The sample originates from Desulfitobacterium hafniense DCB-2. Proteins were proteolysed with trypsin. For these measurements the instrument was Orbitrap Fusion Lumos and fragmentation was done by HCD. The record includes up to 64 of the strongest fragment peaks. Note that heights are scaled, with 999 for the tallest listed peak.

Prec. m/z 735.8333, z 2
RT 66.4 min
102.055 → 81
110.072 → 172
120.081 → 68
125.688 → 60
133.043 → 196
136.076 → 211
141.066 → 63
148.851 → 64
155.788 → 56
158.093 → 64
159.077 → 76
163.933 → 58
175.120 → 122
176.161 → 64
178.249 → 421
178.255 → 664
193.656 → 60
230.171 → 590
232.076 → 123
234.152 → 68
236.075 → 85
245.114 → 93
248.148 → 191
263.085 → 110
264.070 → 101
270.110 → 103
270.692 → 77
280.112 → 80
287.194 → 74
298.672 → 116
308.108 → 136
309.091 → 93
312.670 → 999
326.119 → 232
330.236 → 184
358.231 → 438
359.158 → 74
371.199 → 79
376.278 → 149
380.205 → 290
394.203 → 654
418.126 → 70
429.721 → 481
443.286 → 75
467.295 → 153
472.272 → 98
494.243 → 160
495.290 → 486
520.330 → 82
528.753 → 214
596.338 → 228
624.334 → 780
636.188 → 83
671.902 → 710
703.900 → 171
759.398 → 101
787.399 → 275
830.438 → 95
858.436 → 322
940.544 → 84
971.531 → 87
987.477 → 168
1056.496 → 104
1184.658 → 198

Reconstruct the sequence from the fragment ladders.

The precursor at m/z 735.8333 with charge 2+ has a neutral mass of 1469.652 Da.

b ions: N-terminus first, starting mass one proton (1.007):
b1 287.194: +286.187 = G with the terminal +229.16
b2 358.231: +71.037 = A
b3 495.290: +137.059 = H
b4 624.334: +129.044 = E
b5 787.399: +163.065 = Y
b6 858.436: +71.037 = A
b7 987.477: +129.041 = E
From the last b ion up to MH+ less water: 465.17 = a stretch of undetermined residues

These singly charged ions give only part of the sequence: (+229.16)-GAHEYAE{465.17}.

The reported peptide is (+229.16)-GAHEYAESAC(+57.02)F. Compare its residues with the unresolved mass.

- SAC(+57.02)F: calculated 465.168, observed 465.17
Its calculated mass is 1469.645 Da, and the precursor gives 1469.652.

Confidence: 99%
Peak identities: y2 (326.119), b1 (287.194), b2 (358.231), b3 (495.290), b4 (624.334), b5 (787.399), b5(2+) (394.203), b6 (858.436), b6(2+) (429.721), b7 (987.477), b7(2+) (494.243), y2-H2O (308.108), b8-H2O (1056.496), b8-H2O(2+) (528.753), a2 (330.236), a3 (467.295), a4 (596.338), a5 (759.398), a6 (830.438), internal SA-H2O (141.066), internal SA (159.077), internal AC(+57.02) (232.076), internal AESA (359.158), imm. E (102.055), imm. H (110.072), imm. F (120.081), imm. C(cam) (133.043), imm. Y (136.076), tag ion (230.171)